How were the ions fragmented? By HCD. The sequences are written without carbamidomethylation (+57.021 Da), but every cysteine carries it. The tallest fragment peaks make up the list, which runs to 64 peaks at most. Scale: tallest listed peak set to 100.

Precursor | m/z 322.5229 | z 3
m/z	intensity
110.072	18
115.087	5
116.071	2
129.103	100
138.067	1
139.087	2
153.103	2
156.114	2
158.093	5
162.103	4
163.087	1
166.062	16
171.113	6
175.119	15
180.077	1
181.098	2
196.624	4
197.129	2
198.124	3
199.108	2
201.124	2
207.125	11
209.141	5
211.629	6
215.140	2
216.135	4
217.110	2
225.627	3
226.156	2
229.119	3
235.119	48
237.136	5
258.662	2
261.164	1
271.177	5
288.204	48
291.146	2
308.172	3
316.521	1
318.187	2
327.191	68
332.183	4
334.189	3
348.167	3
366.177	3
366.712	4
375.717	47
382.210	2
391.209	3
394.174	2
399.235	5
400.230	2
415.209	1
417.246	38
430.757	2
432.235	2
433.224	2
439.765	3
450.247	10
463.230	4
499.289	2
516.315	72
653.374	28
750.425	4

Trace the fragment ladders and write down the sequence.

The 3+ precursor ion, m/z 322.5229, has neutral mass 964.547 Da.

We read the y series from the C-terminus, starting from water plus a proton (19.018):
y1 175.119: +156.101 = R
y2 288.204: +113.085 = L/I
y3 417.246: +129.042 = E
y4 516.315: +99.069 = V
y5 653.374: +137.059 = H
y6 750.425: +97.051 = P
Remaining mass between the last y ion and MH+: 215.13 = a gap that fits K + S (order open)

Take a proton (1.007) as the start and read the b series from the N-terminus:
b2 216.135: +215.128 = a gap that fits K + S (order open)
b4 450.247: +234.112 = a gap that fits A + Y, or F + S, or H + P (order open)

These singly charged ions give only part of the sequence: (215.128 Da)PHVELR. Each L may be isoleucine.

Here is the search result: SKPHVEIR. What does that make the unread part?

SK weighs 215.127, for the gap of 215.128.
The whole peptide comes to 964.545 Da, against 964.547 measured.

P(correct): 99%
Fragment ions: [(516.315, "y(4)"), (327.191, "y(5)^2"), (235.119, "int(PH)"), (288.204, "y(2)"), (375.717, "y(6)^2"), (417.246, "y(3)"), (653.374, "y(5)"), (110.072, "Imm-H"), (175.119, "y(1)"), (207.125, "int(PH-28)"), (450.247, "b(4)"), (209.141, "int(HV-28)"), (158.093, "y(1)-17"), (271.177, "y(2)-17"), (399.235, "y(3)-18"), (237.136, "int(HV)"), (216.135, "b(2)"), (366.712, "y(6)-18^2"), (750.425, "y(6)"), (463.230, "int(PHVE)"), (229.119, "int(VE)"), (225.627, "b(4)^2"), (439.765, "y(7)^2"), (348.167, "int(HVE-18)"), (198.124, "b(2)-18"), (334.189, "int(PHV)"), (366.177, "int(HVE)"), (199.108, "b(2)-17"), (432.235, "b(4)-18"), (226.156, "int(KP)"), (499.289, "y(4)-17"), (201.124, "int(VE-28)"), (433.224, "b(4)-17"), (318.187, "y(5)-18^2"), (430.757, "y(7)-18^2"), (258.662, "y(4)^2"), (316.521, "precursor-18^3")]